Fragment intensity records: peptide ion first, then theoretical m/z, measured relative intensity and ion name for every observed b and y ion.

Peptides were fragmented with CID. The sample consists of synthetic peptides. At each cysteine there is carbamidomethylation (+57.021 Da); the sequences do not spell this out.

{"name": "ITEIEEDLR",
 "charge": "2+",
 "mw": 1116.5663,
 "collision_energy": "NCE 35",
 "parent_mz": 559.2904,
 "peakList": [[175.119, 13, "y1"], [215.139, 24, "b2"], [288.203, 32, "y2"], [331.161, 17, "y5^2"], [344.182, 20, "b3"], [387.703, 4, "y6^2"], [403.230, 14, "y3"], [452.225, 16, "y7^2"], [457.266, 26, "b4"], [502.748, 35, "y8^2"], [532.273, 49, "y4"], [586.308, 9, "b5"], [661.315, 74, "y5"], [715.351, 8, "b6"], [774.399, 59, "y6"], [830.378, 21, "b7"], [903.442, 100, "y7"], [943.462, 7, "b8"], [1004.490, 18, "y8"]]}

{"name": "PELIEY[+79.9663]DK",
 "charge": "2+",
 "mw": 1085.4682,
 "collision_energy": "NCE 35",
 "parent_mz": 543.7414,
 "peakList": [[227.103, 44, "b2"], [262.140, 7, "y2"], [340.187, 44, "b3"], [374.152, 1, "y5^2"], [430.694, 25, "y6^2"], [453.271, 16, "b4"], [495.215, 3, "y7^2"], [505.169, 26, "y3"], [582.313, 10, "b5"], [634.212, 49, "y4"], [747.296, 66, "y5"], [825.343, 5, "b6"], [860.380, 100, "y6"], [940.370, 15, "b7"], [989.423, 12, "y7"]]}

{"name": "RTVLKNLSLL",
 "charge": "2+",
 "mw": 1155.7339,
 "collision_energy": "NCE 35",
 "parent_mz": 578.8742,
 "peakList": [[245.186, 10, "y2"], [258.156, 3, "b2"], [299.705, 1, "b5^2"], [332.218, 5, "y3"], [356.727, 13, "b6^2"], [357.224, 28, "b3"], [413.269, 31, "b7^2"], [445.302, 4, "y4"], [450.300, 2, "y8^2"], [456.785, 27, "b8^2"], [470.309, 100, "b4"], [500.824, 4, "y9^2"], [513.327, 63, "b9^2"], [559.345, 6, "y5"], [598.404, 52, "b5"], [687.440, 10, "y6"], [712.446, 28, "b6"], [800.524, 4, "y7"], [825.531, 42, "b7"], [899.592, 2, "y8"], [912.562, 19, "b8"], [1000.640, 3, "y9"], [1025.647, 1, "b9"]]}

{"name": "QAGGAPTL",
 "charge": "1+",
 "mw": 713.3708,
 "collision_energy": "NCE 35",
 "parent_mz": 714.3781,
 "peakList": [[233.150, 2, "y2"], [257.124, 9, "b3"], [314.146, 3, "b4"], [330.202, 100, "y3"], [385.183, 57, "b5"], [401.239, 4, "y4"], [458.261, 2, "y5"], [482.236, 2, "b6"], [515.282, 13, "y6"], [583.283, 17, "b7"], [586.320, 3, "y7"]]}

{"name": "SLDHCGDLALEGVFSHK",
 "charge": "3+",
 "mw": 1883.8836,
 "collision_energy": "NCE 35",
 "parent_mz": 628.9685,
 "peakList": [[201.123, 3, "b2"], [227.108, 2, "b4^2"], [284.172, 5, "y2"], [309.174, 1, "y5^2"], [316.150, 3, "b3"], [337.685, 10, "y6^2"], [371.204, 11, "y3"], [393.148, 12, "b7^2"], [402.206, 8, "y7^2"], [449.690, 5, "b8^2"], [453.209, 4, "b4"], [458.748, 25, "y8^2"], [485.208, 27, "b9^2"], [494.267, 8, "y9^2"], [518.272, 37, "y4"], [541.750, 16, "b10^2"], [550.809, 13, "y10^2"], [606.272, 13, "b11^2"], [608.322, 3, "y11^2"], [613.240, 6, "b5"], [617.341, 28, "y5"], [634.782, 4, "b12^2"], [636.833, 1, "y12^2"], [670.261, 5, "b6"], [674.362, 100, "y6"], [684.317, 7, "b13^2"], [716.848, 13, "y13^2"], [757.851, 4, "b14^2"], [785.288, 50, "b7"], [801.367, 2, "b15^2"], [803.405, 72, "y7"], [842.891, 36, "y15^2"], [869.896, 13, "b16^2"], [898.372, 22, "b8"], [899.433, 8, "y16^2"], [916.489, 26, "y8"], [969.409, 75, "b9"], [987.526, 4, "y9"], [1082.494, 13, "b10"], [1211.536, 5, "b11"], [1268.558, 3, "b12"], [1367.626, 1, "b13"]]}

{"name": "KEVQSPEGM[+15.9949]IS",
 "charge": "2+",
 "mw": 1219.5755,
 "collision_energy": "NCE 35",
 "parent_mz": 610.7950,
 "peakList": [[219.134, 7, "y2"], [258.145, 2, "b2"], [357.213, 9, "b3"], [366.169, 2, "y3"], [423.191, 5, "y4"], [485.272, 29, "b4"], [501.732, 25, "b9^2"], [552.233, 1, "y5"], [558.274, 100, "b10^2"], [572.304, 30, "b5"], [649.286, 32, "y6"], [736.318, 30, "y7"], [798.399, 11, "b7"], [855.421, 3, "b8"], [864.377, 9, "y8"], [963.445, 5, "y9"], [1002.456, 26, "b9"]]}

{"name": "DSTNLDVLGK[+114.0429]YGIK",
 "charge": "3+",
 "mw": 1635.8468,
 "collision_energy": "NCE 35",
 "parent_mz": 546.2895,
 "peakList": [[203.066, 5, "b2"], [240.644, 2, "y4^2"], [260.197, 1, "y2"], [317.218, 2, "y3"], [390.224, 10, "y6^2"], [446.766, 11, "y7^2"], [480.282, 4, "y4"], [496.300, 13, "y8^2"], [531.241, 1, "b5"], [553.814, 4, "y9^2"], [610.356, 11, "y10^2"], [646.268, 1, "b6"], [667.377, 23, "y11^2"], [717.901, 100, "y12^2"], [722.420, 4, "y5"], [745.336, 2, "b7"], [745.878, 2, "b13^2"], [761.417, 2, "y13^2"], [779.441, 8, "y6"], [892.525, 2, "y7"]]}

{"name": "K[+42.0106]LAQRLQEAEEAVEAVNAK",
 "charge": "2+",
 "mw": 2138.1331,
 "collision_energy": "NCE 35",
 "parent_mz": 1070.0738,
 "peakList": [[332.193, 18, "y3"], [355.234, 2, "b3"], [431.261, 17, "y4"], [483.293, 5, "b4"], [502.298, 28, "y5"], [530.269, 4, "y10^2"], [540.812, 11, "b9^2"], [605.333, 17, "b10^2"], [630.309, 5, "y12^2"], [631.341, 29, "y6"], [639.394, 21, "b5"], [669.854, 32, "b11^2"], [694.339, 7, "y13^2"], [705.373, 68, "b12^2"], [730.409, 15, "y7"], [750.881, 4, "y14^2"], [752.478, 16, "b6"], [754.907, 22, "b13^2"], [801.446, 27, "y8"], [819.428, 35, "b14^2"], [828.931, 5, "y15^2"], [854.947, 20, "b15^2"], [880.536, 46, "b7"], [904.481, 15, "b16^2"], [928.479, 14, "y17^2"], [930.489, 28, "y9"], [961.503, 10, "b17^2"], [985.021, 14, "y18^2"], [997.021, 99, "b18^2"], [1009.579, 81, "b8"], [1059.532, 16, "y10"], [1080.616, 33, "b9"], [1130.569, 31, "y11"], [1209.659, 62, "b10"], [1259.611, 10, "y12"], [1338.701, 71, "b11"], [1387.670, 6, "y13"], [1409.738, 63, "b12"], [1500.754, 10, "y14"], [1508.807, 100, "b13"], [1637.849, 88, "b14"], [1656.855, 2, "y15"], [1708.886, 43, "b15"], [1784.914, 1, "y16"], [1807.955, 66, "b16"], [1855.951, 4, "y17"], [1921.998, 13, "b17"], [1993.035, 4, "b18"]]}

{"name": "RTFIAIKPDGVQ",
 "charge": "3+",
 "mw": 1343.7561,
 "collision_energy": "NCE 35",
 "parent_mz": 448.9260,
 "peakList": [[129.582, 6, "b2^2"], [147.076, 28, "y1"], [246.145, 1, "y2"], [295.176, 4, "b5^2"], [303.166, 1, "y3"], [351.719, 4, "b6^2"], [378.716, 4, "y7^2"], [405.224, 6, "b3"], [414.235, 3, "y8^2"], [415.766, 3, "b7^2"], [418.193, 3, "y4"], [515.246, 5, "y5"], [518.309, 11, "b4"], [521.806, 2, "b9^2"], [544.311, 2, "y10^2"], [550.317, 17, "b10^2"], [589.346, 14, "b5"], [599.851, 100, "b11^2"], [643.341, 6, "y6"], [702.430, 57, "b6"], [756.425, 4, "y7"], [827.462, 1, "y8"]]}

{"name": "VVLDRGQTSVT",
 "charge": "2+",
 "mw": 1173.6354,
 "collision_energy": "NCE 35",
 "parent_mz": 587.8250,
 "peakList": [[199.144, 4, "b2"], [219.134, 5, "y2"], [306.166, 3, "y3"], [312.228, 1, "b3"], [407.214, 9, "y4"], [427.255, 1, "b4"], [435.246, 3, "b8^2"], [478.762, 32, "b9^2"], [488.757, 17, "y9^2"], [528.296, 100, "b10^2"], [535.272, 3, "y5"], [538.291, 3, "y10^2"], [640.378, 1, "b6"], [748.395, 3, "y7"], [768.436, 21, "b7"], [863.422, 7, "y8"], [869.484, 17, "b8"], [956.516, 25, "b9"], [976.506, 19, "y9"], [1055.584, 9, "b10"]]}

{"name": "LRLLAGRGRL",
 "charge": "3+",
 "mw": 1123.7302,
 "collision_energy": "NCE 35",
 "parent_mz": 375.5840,
 "peakList": [[270.192, 29, "b2"], [315.196, 14, "y6^2"], [345.224, 43, "y3"], [383.277, 14, "b3"], [390.764, 14, "b7^2"], [428.280, 100, "y8^2"], [496.361, 29, "b4"], [497.325, 29, "b9^2"]]}

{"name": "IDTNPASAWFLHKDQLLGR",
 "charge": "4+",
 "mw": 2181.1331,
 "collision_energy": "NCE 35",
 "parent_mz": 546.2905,
 "peakList": [[229.118, 9, "b2"], [330.166, 1, "b3"], [345.224, 2, "y3"], [409.572, 2, "y10^3"], [415.248, 2, "y7^2"], [444.209, 3, "b4"], [471.598, 3, "y11^3"], [483.778, 5, "y8^2"], [494.589, 1, "b13^3"], [495.277, 2, "y12^3"], [524.288, 4, "y13^3"], [532.932, 3, "b14^3"], [580.318, 71, "y15^3"], [586.367, 1, "y5"], [613.313, 2, "b16^3"], [613.854, 4, "y10^2"], [618.332, 17, "y16^3"], [652.015, 100, "y17^3"], [670.014, 2, "b18^3"], [690.357, 59, "y18^3"], [701.394, 2, "y6"], [706.893, 3, "y11^2"], [742.412, 3, "y12^2"], [785.928, 11, "y13^2"], [821.447, 2, "y14^2"], [829.489, 1, "y7"], [869.973, 20, "y15^2"]]}

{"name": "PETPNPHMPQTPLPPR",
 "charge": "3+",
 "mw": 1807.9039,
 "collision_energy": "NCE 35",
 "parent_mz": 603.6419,
 "peakList": [[185.116, 2, "y3^2"], [227.103, 19, "b2"], [241.658, 8, "y4^2"], [272.172, 2, "y2"], [290.184, 9, "y5^2"], [328.150, 28, "b3"], [340.708, 11, "y6^2"], [369.224, 19, "y3"], [387.182, 43, "b7^2"], [425.203, 7, "b4"], [452.703, 31, "b8^2"], [453.264, 47, "y8^2"], [482.309, 4, "y4"], [501.229, 19, "b9^2"], [518.784, 23, "y9^2"], [539.246, 11, "b5"], [565.258, 16, "b10^2"], [579.361, 87, "y5"], [587.313, 19, "y10^2"], [615.782, 7, "b11^2"], [636.299, 32, "b6"], [664.309, 3, "b12^2"], [680.409, 17, "y6"], [692.861, 7, "y12^2"], [720.851, 13, "b13^2"], [741.388, 100, "y13^2"], [769.377, 6, "b14^2"], [773.358, 13, "b7"], [791.912, 74, "y14^2"], [808.468, 4, "y7"], [856.433, 26, "y15^2"], [904.398, 24, "b8"], [905.520, 71, "y8"], [1036.561, 8, "y9"]]}

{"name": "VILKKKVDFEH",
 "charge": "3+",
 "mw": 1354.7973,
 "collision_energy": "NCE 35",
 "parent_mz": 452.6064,
 "peakList": [[156.077, 6, "y1"], [213.160, 7, "b2"], [355.768, 6, "b6^2"], [387.693, 2, "y6^2"], [405.302, 3, "b7^2"], [432.188, 6, "y3"], [462.816, 2, "b8^2"], [515.788, 9, "y8^2"], [547.215, 5, "y4"], [572.330, 100, "y9^2"], [582.434, 1, "b5"], [600.871, 7, "b10^2"], [628.872, 15, "y10^2"], [646.283, 4, "y5"], [774.378, 3, "y6"], [902.473, 2, "y7"]]}